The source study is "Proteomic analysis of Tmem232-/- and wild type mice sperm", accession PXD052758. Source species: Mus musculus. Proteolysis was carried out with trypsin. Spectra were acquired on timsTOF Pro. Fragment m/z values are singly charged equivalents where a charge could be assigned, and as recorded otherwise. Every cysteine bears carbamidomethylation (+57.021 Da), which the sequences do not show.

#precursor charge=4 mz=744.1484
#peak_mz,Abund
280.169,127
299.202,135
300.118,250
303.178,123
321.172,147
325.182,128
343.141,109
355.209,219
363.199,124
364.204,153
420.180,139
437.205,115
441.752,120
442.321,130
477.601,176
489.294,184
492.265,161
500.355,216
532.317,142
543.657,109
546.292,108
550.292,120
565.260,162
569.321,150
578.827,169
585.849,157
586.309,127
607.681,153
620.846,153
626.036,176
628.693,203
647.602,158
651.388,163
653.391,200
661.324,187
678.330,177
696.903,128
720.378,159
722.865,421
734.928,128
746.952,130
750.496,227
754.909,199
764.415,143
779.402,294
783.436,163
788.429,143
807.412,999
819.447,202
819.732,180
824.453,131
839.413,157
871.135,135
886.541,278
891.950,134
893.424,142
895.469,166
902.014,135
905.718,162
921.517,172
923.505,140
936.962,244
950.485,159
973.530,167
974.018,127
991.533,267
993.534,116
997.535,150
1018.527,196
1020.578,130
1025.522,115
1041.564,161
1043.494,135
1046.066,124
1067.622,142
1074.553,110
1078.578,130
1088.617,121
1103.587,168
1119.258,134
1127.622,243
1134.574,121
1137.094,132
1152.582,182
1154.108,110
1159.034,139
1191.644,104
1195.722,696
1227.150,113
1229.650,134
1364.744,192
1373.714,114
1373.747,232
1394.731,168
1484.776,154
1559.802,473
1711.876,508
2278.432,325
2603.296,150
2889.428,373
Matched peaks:
mz,ion
299.202,b3
303.178,y5++
355.209,y3
492.265,y4
651.388,b7-H2O
720.378,y6
722.865,b15++
779.402,b16++
783.436,b8
807.412,y7
891.950,b19++
973.530,y9-H2O
991.533,y9
1018.527,b22-H2O++
1078.578,y10
1191.644,y11
1373.714,y28++
1711.876,b18
Top hit: KVADALANAAGHLD(-h2o)DLPGALSALSDLHAHK [very low, 15%]; else KVADALANAAGHLDD(-h2o)LPGALSALSDLHAHK [very low, 15%]; else KVAD(-h2o)ALANAAGHLDDLPGALSALSDLHAHK [very low, 5%]
Same sequence; the site is what is uncertain.
Neutral mass: 2972.564 Da